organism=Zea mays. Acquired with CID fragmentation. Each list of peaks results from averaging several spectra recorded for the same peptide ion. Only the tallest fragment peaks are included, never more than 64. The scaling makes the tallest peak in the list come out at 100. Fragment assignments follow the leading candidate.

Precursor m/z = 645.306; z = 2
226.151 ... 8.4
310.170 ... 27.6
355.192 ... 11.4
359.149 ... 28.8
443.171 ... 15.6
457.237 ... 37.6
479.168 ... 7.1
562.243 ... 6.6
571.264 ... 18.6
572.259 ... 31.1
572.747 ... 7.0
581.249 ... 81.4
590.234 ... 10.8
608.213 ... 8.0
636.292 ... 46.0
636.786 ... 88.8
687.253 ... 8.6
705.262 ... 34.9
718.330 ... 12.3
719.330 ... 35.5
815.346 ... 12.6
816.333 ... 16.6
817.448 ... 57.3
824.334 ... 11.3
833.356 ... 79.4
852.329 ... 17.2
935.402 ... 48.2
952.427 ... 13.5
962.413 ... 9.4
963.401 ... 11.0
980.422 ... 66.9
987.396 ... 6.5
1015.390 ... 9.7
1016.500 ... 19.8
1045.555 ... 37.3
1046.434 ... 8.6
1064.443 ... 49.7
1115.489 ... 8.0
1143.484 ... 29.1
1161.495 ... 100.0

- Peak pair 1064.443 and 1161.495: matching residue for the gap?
  The gap is 97.052, which matches proline (P), residue mass 97.053.

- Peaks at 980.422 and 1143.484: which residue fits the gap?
  Measured gap 163.062 versus residue mass 163.063: a match to tyrosine (Y).

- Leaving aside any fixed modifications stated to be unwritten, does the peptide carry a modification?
  No.

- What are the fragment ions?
  y2 +YK 310.170; y3 +F 457.237; y4 +D 572.259; y5 +F 719.330; y7 +TD 935.402; y8 +E 1064.443; y9 +P 1161.495; y9++ 581.249; b2 +KP 226.151; b3 +E 355.192; b5 +TD 571.264; b6 +F 718.330; b7 +D 833.356; b8 +F 980.422; b9 +Y 1143.484; y8-H2O 1046.434; b7-H2O 815.346; b7-NH3 816.333; b8-H2O 962.413; b8-NH3 963.401; a8 952.427; a9 1115.489; p-H2O++ 636.292; p-NH3++ 636.786; PETD internal 443.171; TDFD internal 479.168; PETDF internal 590.234; PETDFD internal 705.262

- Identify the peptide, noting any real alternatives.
  1) KPETDFDFYK, very high, 99%